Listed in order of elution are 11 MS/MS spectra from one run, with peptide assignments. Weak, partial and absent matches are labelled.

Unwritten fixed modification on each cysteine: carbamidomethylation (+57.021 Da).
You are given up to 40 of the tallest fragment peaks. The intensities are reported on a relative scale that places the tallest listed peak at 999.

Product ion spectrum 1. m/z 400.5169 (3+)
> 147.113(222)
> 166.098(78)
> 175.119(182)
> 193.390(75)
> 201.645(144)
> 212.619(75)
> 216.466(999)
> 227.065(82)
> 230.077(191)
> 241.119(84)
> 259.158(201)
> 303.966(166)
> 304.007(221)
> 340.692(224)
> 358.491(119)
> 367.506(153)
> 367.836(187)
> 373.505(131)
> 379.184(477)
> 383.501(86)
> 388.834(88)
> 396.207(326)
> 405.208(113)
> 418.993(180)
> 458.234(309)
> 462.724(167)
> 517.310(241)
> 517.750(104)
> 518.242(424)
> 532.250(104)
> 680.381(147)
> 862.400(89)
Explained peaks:
147.113  y1
201.645  y3^2
259.158  y4^2
340.692  y5^2
379.184  parent-CH4SO^3
396.207  y6-H2O^2
405.208  y6^2
462.724  y7^2
517.310  y4
517.750  y8-H2O^2
518.242  y8-NH3^2
680.381  y5
Proposed sequence: M[Oxidation]QDEYDRVK (prob. 99%)
Calculated mass: 1198.5288 Da; Precursor error: +0.0 ppm; Cleavages seen: 6 of 8; Source protein: Uncharacterized protein (IFI16, A0A3Q1MUY5); Residues whose order the peaks leave open: M1-Q2, R7-V8

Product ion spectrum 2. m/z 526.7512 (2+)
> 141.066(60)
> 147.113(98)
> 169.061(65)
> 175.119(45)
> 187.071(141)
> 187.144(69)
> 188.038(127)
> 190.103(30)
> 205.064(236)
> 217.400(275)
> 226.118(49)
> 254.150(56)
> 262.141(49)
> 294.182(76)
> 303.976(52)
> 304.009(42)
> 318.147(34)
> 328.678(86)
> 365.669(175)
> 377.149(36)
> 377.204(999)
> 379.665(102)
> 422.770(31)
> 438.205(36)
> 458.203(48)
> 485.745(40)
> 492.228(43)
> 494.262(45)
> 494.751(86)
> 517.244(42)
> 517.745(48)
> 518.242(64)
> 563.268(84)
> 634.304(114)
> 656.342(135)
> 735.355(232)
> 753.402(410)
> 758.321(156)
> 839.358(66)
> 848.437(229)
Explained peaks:
141.066  b2-CH4SO
147.113  y1
205.064  b2
254.150  b3-CH4SO
262.141  y2
318.147  b3
492.228  y4
494.751  parent-CH4SO^2
517.745  parent-H2O^2
518.242  parent-NH3^2
563.268  y5
634.304  y6
735.355  y7
848.437  y8
Proposed sequence: GM[Oxidation]LTAATEDK (prob. 99%)
Calculated mass: 1051.4856 Da; Precursor error: +2.2 ppm; Cleavages seen: 7 of 9; Source protein: Phosphatidate cytidylyltransferase 2 (CDS2, A0JNC1); Residues whose order the peaks leave open: G1-M2, T7-E8

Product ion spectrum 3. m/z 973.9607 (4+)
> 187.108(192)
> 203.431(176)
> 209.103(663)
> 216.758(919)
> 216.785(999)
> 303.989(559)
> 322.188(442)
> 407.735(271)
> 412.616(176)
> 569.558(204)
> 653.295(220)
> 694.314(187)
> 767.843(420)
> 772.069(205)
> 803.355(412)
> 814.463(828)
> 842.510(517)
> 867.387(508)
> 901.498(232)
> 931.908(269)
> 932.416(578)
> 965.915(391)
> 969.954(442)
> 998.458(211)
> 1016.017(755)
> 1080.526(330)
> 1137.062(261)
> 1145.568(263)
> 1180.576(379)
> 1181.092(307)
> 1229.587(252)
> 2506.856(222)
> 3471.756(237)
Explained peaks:
209.103  b2
322.188  b3
407.735  y8^2
694.314  b13-H2O^2
767.843  b14^2
803.355  b15^2
814.463  y8
867.387  b16^2
901.498  y9
931.908  b17^2
932.416  b17^2+i
1016.017  y21^2
1080.526  y22^2
Proposed sequence: AHISPSHETQTDTEAQESTATKPSGEAEASPLSEAAVK (prob. 60%)

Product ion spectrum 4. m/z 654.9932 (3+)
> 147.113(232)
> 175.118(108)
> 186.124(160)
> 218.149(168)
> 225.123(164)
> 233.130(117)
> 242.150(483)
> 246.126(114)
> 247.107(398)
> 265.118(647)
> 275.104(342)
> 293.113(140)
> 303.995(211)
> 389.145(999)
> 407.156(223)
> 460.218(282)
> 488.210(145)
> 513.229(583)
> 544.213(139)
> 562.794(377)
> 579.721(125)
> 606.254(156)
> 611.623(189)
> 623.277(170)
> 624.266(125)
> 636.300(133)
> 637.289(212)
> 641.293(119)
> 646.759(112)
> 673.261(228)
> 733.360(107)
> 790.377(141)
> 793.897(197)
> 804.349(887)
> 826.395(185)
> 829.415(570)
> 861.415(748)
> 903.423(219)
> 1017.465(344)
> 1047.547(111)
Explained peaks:
147.113  y1
218.149  y2
225.123  b2-NH3
242.150  b2
790.377  y14^2
829.415  y16-CH4SO^2
861.415  y16^2
Proposed sequence: LQAADM[Oxidation]APSREAEM[Oxidation]VLAK (prob. 60%)

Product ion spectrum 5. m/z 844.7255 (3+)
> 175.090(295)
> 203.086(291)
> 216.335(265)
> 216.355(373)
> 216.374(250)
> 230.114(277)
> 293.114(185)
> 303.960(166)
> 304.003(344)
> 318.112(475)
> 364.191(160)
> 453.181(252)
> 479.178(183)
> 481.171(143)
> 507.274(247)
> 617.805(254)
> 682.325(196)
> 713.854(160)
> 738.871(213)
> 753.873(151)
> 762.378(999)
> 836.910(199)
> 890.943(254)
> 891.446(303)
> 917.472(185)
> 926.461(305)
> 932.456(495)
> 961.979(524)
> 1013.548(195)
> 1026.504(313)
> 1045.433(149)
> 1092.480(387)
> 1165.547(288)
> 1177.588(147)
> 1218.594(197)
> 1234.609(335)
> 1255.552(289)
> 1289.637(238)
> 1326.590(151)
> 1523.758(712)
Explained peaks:
175.090  a2
203.086  b2
230.114  internal AAS
293.114  internal YE
318.112  b3
453.181  a4
479.178  internal ADYE
481.171  b4
713.854  y13^2
753.873  y14-NH3^2
762.378  y14^2
890.943  y17^2
891.446  y17^2+i
917.472  y8
926.461  y18^2
961.979  y19^2
1026.504  y20^2
1165.547  y22^2
1218.594  y11
1289.637  y12
1523.758  y14
Proposed sequence: MADYEAASAVPHATAEQLETSPSR (prob. 90%)
Calculated mass: 2531.1598 Da; Precursor error: -2.0 ppm; Cleavages seen: 11 of 23; Source protein: Mitochondrial import inner membrane translocase subunit Tim10 B (TIMM10B, Q3SZW4); Residues whose order the peaks leave open: M1-A2, S8-V10, T14-E16, Q17-R24

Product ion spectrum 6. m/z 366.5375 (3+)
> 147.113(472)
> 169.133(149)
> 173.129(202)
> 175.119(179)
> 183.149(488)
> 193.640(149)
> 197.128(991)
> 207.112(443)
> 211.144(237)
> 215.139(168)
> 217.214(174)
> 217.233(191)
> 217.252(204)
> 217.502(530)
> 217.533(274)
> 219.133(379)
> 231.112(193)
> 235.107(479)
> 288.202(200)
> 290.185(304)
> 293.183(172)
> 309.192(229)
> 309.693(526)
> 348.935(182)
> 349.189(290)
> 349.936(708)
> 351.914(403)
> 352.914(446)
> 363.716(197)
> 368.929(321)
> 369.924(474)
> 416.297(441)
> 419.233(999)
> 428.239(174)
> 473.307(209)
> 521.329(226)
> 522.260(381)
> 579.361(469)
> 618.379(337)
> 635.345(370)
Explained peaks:
147.113  y1
215.139  a2
290.185  y4^2
363.716  y5^2
416.297  y3
419.233  y6-H2O^2
428.239  y6^2
579.361  y4
Proposed sequence: ELEFYLRK (prob. 99%)
Calculated mass: 1096.5917 Da; Precursor error: -0.9 ppm; Cleavages seen: 5 of 7; Source protein: Small ribosomal subunit protein eS8 (RPS8, Q5E958); Residues whose order the peaks leave open: E1-L2, L6-R7

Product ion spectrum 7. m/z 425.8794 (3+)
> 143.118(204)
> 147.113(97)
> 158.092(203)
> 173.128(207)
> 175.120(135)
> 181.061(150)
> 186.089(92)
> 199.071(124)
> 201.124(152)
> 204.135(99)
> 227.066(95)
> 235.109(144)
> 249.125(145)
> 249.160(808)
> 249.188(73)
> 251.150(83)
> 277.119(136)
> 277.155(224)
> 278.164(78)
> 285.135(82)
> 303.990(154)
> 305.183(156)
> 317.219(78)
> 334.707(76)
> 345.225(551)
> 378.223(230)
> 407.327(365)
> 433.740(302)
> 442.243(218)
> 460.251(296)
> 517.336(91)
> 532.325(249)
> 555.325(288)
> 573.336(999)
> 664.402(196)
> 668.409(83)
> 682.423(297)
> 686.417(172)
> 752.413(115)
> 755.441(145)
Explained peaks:
147.113  y1
201.124  y2-NH3
227.066  b2-H2O
278.164  y5^2
305.183  y3
334.707  y6^2
378.223  y7^2
433.740  y8-H2O^2
442.243  y4
555.325  y5
668.409  y6
755.441  y7
Proposed sequence: EDFESLLHSAK (prob. 99%)
Calculated mass: 1274.6143 Da; Precursor error: +1.6 ppm; Cleavages seen: 6 of 10; Source protein: SLC3A2 protein (SLC3A2, Q08DL0); Residues whose order the peaks leave open: E1-E4, S9-A10
Probably co-isolated: YLLDIGR/2 at m/z 425.25, with y1 175.120, b2 277.155, y3 345.225, y4 460.251, y5 573.336, y6 686.417

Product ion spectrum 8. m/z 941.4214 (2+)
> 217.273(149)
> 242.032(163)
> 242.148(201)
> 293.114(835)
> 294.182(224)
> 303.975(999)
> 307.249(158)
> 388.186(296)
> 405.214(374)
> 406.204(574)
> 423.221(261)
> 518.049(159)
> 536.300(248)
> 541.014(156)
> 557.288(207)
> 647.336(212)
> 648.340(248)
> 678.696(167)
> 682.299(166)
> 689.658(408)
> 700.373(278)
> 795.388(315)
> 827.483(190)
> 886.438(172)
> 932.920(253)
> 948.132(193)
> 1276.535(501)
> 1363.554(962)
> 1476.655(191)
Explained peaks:
293.114  b2
388.186  b3-H2O
406.204  b3
557.288  y4
932.920  parent-NH3^2
1276.535  y11
1363.554  y12
1476.655  y13
Proposed sequence: EYLLSGDMSEAEHCLK (prob. 90%)
Calculated mass: 1880.8285 Da; Precursor error: -0.1 ppm; Cleavages seen: 5 of 15; Source protein: Programmed cell death protein 4 (PDCD4, A4IFD1); Residues whose order the peaks leave open: E1-Y2, G6-E12, H13-K16

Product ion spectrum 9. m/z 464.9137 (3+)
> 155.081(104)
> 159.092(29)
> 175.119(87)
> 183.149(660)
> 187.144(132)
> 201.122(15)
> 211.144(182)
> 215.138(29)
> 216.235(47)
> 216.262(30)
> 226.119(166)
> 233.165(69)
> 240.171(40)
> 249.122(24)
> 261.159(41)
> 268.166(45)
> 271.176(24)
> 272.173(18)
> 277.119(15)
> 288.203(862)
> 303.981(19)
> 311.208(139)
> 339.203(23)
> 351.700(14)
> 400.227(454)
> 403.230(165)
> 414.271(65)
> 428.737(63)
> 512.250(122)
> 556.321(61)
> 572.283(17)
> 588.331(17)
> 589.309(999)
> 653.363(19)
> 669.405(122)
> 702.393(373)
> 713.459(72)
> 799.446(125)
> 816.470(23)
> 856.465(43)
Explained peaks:
159.092  imm W
351.700  y6^2
400.227  y7^2
702.393  y6
799.446  y7
Proposed sequence: SPPSQPPANIAWK (prob. 85%)
Calculated mass: 1391.7197 Da; Precursor error: -0.3 ppm; Cleavages seen: 2 of 12; Source protein: Contactin 6 (CNTN6, F1MXS0); Residues whose order the peaks leave open: S1-P6, A8-K13
Probably co-isolated: AGPIWDLR/2 at m/z 464.26, with y1 175.119, b3 226.119, y2 288.203, b4 339.203, y3 403.230, y4 589.309, y7 856.465

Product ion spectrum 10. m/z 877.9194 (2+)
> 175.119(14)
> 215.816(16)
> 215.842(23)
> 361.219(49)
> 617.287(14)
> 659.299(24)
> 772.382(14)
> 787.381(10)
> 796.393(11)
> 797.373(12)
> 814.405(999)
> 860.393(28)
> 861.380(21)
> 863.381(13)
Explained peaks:
175.119  y1
659.299  y5
772.382  y6
Proposed sequence: DVASPNWNVLPEEER (prob. 60%)

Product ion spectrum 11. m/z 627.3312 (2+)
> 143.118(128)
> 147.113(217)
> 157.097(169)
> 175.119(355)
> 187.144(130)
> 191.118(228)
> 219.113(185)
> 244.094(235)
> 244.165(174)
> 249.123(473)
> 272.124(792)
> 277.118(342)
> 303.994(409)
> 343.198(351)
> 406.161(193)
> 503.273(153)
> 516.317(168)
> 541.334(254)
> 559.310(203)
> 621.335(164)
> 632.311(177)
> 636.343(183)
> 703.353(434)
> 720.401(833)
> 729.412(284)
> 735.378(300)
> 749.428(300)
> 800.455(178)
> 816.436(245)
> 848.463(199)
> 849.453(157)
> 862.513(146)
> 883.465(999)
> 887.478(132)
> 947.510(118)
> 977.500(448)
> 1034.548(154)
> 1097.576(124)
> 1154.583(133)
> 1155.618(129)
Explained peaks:
157.097  b2
175.119  y1
272.124  b3
516.317  y4
720.401  y6
883.465  y7
1154.583  y10
Proposed sequence: VGDVYGFLVER (prob. 99%)
Calculated mass: 1252.6452 Da; Precursor error: +2.1 ppm; Cleavages seen: 7 of 10; Source protein: Intraflagellar transport protein 140 homolog (IFT140, E1B860); Residues whose order the peaks leave open: G6-F7, L8-E10
Probably co-isolated: FEELNADLFR/2 at m/z 627.31, with b2 277.118, b3 406.161, y5 621.335, y6 735.378, y7 848.463, y8 977.500

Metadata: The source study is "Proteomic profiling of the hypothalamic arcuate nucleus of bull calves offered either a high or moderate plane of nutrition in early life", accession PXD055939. The sample was taken from Bos taurus. Conditions of this sample: material: hypothalamic arcuate nucleus. Proteolysis: trypsin. The mass spectrometer used was Q Exactive HF, with HCD as the fragmentation method.